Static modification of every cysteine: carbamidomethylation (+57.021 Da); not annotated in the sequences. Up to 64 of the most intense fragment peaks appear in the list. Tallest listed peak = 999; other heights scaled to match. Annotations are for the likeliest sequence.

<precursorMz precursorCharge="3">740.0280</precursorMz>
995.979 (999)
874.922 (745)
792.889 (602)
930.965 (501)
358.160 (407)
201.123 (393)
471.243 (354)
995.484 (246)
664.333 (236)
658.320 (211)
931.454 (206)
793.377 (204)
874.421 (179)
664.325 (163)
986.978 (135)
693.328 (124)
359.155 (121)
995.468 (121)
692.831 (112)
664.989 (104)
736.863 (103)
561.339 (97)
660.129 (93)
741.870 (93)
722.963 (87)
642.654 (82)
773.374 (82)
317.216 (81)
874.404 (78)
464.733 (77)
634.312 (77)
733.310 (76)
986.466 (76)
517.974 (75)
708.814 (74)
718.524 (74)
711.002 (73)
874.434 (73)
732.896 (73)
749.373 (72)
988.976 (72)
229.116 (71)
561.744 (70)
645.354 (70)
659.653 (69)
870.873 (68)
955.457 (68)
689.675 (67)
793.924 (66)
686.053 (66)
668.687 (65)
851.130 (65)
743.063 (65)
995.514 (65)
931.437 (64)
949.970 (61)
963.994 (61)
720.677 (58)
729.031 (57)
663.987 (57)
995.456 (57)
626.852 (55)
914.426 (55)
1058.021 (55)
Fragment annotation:
- 317.216: y3+ +IGK
- 561.339: y5+ +PF
- 692.831: y11++
- 749.373: y12++ +L
- 792.889: y13++ +S
- 874.421: y14++ +Y
- 930.965: y15++ +L
- 995.484: y16++ +E
- 229.116: b2+ +DI
- 358.160: b3+ +E
- 471.243: b4+ +L
- 634.312: b5+ +Y
- 986.466: y16-H2O++
- 986.978: y16-NH3++
- 201.123: a2+
- 693.328: y11++ isotope
First choice: DIELYSLCEHHM(+15.99)LPFIGK (highly likely)
Modified residues: oxidation on M12 | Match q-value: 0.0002 | Protein: GTP cyclohydrolase 1 (folE, A0ABY6HWY0) | Protein positions: 64-81 | Taxon: Candidatus Lokiarchaeum | Neutral mass: 2217.062 Da

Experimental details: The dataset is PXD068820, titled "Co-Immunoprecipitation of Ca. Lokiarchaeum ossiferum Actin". Sample from Candidatus Lokiarchaeum ossiferum. The sample: material: formaldehyde-crosslinked cell lysate; treatment: anti-Lokiactin antibody pull-down; extract: immunoprecipitation, on-bead digest. Protease: trypsin. Acquired on timsTOF HT.